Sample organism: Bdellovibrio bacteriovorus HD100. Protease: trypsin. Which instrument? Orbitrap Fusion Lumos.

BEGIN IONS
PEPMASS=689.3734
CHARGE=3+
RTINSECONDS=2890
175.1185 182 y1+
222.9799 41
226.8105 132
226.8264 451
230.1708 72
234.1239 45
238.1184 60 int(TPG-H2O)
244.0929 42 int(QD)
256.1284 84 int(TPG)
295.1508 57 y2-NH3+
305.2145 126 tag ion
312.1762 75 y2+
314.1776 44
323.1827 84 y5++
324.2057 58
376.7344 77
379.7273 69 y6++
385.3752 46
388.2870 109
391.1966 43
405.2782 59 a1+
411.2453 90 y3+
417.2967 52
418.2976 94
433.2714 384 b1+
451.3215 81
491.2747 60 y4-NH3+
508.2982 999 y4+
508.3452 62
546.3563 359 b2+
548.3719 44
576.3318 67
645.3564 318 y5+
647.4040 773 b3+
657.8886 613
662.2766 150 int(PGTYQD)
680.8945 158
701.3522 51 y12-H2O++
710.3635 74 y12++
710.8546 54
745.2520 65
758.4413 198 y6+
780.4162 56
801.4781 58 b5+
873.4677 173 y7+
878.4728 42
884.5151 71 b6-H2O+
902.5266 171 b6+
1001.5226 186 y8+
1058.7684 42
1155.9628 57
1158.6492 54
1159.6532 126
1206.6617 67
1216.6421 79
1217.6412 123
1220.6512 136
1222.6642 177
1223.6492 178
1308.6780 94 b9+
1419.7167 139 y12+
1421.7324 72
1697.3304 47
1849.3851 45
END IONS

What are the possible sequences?
[+304.2071]-QLTPGTYQDIHPVHR - 99%

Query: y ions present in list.
y1, y2, y3, y4, y5, y6, y7, y8 and y12.